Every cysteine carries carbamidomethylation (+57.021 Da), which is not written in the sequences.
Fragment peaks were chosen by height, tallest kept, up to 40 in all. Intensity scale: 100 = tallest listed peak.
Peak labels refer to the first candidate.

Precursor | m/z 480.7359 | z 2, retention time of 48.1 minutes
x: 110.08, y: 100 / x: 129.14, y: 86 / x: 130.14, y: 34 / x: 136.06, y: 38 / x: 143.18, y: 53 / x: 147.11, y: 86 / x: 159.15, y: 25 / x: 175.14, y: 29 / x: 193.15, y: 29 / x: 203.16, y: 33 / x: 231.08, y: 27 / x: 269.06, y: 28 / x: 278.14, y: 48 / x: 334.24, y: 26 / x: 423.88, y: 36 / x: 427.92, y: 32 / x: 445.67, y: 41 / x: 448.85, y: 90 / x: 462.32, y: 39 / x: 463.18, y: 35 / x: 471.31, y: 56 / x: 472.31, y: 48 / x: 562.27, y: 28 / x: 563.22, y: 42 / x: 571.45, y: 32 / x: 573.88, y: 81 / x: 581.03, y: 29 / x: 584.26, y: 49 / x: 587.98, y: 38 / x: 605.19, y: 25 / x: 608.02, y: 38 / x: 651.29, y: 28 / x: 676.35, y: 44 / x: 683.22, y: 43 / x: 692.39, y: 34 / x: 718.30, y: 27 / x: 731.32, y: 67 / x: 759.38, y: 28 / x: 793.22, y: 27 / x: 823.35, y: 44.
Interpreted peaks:
147.11,y1
278.14,y2
605.19,y5
692.39,y6
823.35,y7
269.06,b2
584.26,b5
683.22,b6
129.14,y1-H2O
Candidate: HMSDLVMK
Probability correct: 99%
Chemical formula: C40H69N11O12S2
Theoretical neutral mass: 959.4569 Da
Precursor mass error: +0.4 ppm
Cleavages seen: 6 of 7
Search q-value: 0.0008
Protein match: UDP-glucose:glycoprotein glucosyltransferase 1 (Uggt2, E9Q4X2)
Position in protein: 909-916
Taxon: Mus musculus
Precursor neutral mass: 959.457 Da
Order taken from the database: D4-L5

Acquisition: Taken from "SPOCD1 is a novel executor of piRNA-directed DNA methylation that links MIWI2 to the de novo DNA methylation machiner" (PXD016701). The sample analysed here came from Mus musculus. The study asks how the piRNA-guided protein MIWI2 directs de novo DNA methylation of young transposable elements in male foetal germ cells. Anti-HA affinity purifications from foetal testes of mice carrying HA-tagged SPOCD1 were compared with the same purification from wild-type testes to find SPOCD1-associated proteins, with lysates treated with benzonase. The protein sample was treated with trypsin for digestion. How were the spectra acquired? On Orbitrap Fusion Lumos, using HCD. Low-resolution MS/MS; allow 0.5 m/z on fragment masses.